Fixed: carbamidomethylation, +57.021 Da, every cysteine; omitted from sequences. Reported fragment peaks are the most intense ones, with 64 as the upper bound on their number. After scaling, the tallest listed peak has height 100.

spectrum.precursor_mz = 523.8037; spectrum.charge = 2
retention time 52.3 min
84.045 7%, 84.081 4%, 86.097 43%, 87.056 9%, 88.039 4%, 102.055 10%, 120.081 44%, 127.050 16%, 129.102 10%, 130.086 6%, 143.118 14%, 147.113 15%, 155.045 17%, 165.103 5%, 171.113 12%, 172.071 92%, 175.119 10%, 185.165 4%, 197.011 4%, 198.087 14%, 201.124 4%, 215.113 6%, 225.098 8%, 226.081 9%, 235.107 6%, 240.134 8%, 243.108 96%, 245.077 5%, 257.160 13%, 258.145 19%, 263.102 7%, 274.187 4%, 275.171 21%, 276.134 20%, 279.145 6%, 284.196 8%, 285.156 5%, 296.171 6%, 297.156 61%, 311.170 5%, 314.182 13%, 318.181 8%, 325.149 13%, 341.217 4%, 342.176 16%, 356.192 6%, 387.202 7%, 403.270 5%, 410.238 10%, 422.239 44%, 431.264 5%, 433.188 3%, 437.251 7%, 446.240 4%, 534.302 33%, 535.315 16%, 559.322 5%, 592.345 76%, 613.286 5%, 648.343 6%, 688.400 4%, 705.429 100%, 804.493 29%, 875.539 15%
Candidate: GNAVLGIFQK
Confidence: confident
Modified residues: none
Monoisotopic mass: 1045.5920 Da
Cleavages seen: 7 of 9
Marked peaks:
  84.045 imm Q-NH3
  84.081 imm K-NH3
  86.097 imm L/I
  87.056 imm N
  120.081 imm F
  129.102 y1-H2O+
  130.086 y1-NH3+
  143.118 int(AV-CO)
  147.113 y1+
  155.045 b2-NH3+
  171.113 int(AV)
  172.071 b2+
  215.113 a3+
  225.098 b3-H2O+
  226.081 b3-NH3+
  243.108 b3+
  257.160 y2-H2O+
  258.145 y2-NH3+
  275.171 y2+
  276.134 int(FQ)
  284.196 int(AVL)
  285.156 int(NAV)
  314.182 a4+
  318.181 int(GIF)
  325.149 b4-NH3+
  341.217 int(AVLG)
  342.176 b4+
  422.239 y3+
  431.264 int(LGIF)
  437.251 b5-H2O+
  446.240 int(GIFQ)
  592.345 y5+
  688.400 y6-NH3+
  705.429 y6+
  804.493 y7+
  875.539 y8+

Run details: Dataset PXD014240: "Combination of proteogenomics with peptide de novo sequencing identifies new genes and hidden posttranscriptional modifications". Taxon: Sordaria macrospora. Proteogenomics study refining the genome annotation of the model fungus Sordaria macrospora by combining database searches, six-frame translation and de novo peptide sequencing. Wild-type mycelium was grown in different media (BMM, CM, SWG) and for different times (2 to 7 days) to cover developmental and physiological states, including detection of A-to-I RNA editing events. Recorded for this sample: strain: R19027 (wild type); genotype: wild type; genome: PRJNA391581; material: mycelium; time: 7 days; medium: BMM liquid medium; method: trypsin digestion, pH 8. Digest: trypsin.